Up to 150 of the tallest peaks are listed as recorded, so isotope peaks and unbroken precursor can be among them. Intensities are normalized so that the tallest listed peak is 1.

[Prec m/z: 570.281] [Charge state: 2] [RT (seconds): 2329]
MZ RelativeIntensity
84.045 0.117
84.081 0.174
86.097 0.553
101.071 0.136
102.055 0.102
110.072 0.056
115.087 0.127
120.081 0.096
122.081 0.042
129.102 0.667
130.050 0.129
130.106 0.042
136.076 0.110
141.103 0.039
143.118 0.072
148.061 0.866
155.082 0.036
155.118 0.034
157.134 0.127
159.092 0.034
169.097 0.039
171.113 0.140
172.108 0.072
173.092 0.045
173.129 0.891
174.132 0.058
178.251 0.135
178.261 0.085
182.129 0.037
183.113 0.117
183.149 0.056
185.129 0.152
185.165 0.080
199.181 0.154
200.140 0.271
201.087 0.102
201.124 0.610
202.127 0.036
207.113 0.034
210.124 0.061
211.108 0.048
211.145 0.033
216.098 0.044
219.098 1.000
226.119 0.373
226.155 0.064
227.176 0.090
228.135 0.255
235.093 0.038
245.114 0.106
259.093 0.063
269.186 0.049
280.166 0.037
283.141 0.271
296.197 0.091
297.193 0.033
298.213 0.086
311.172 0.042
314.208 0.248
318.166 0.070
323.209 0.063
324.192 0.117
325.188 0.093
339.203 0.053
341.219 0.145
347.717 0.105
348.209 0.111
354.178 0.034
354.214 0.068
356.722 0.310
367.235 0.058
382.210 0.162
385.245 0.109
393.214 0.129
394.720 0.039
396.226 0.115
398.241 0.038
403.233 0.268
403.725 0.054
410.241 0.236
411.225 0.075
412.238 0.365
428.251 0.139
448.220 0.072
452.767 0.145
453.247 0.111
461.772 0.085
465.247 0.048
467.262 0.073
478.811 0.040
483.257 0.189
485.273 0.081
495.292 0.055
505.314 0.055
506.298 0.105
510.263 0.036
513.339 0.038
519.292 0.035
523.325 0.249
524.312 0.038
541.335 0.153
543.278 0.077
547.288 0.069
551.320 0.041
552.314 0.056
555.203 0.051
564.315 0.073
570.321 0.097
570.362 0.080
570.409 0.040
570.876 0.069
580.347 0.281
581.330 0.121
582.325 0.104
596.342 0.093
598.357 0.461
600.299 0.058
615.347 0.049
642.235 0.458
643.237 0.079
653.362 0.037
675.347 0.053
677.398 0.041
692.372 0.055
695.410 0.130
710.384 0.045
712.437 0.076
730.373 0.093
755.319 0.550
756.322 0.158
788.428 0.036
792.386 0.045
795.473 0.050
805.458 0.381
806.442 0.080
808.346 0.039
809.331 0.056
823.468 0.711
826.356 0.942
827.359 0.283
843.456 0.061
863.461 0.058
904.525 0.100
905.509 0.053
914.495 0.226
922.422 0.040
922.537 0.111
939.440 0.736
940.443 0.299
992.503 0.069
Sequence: SLLALSQQEE, carrying a sodium ion in place of a proton (+21.982 Da) at an undetermined site, probability 90%
Assigned peaks: 84.05 immonium E-H2O; 86.10 immonium L/I; 101.07 immonium Q; 102.06 immonium E; 130.05 y1-H2O; 148.06 y1; 173.13 a2; 174.13 a2 iso1; 183.11 b2-H2O; 201.12 b2; 202.13 b2 iso1; 296.20 b3-H2O; 298.21 int. LLA; 314.21 b3; 367.24 b4-H2O; 385.25 b4; 555.20 y4; 642.24 y5; 643.24 y5 iso1; 695.41 b7-H2O; 755.32 y6; 756.32 y6 iso1; 808.35 y7-H2O; 809.33 y7-NH3; 823.47 b8-H2O; 826.36 y7; 827.36 y7 iso1; 922.42 y8-NH3; 939.44 y8; 940.44 y8 iso1; 992.50 b9

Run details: Taxon: Homo sapiens. Sample conditions: material: cell lysate affinity pull-down; extract: anti-HA pull-down. The digestion used Glu-C. Measured on Orbitrap Fusion Lumos (HCD).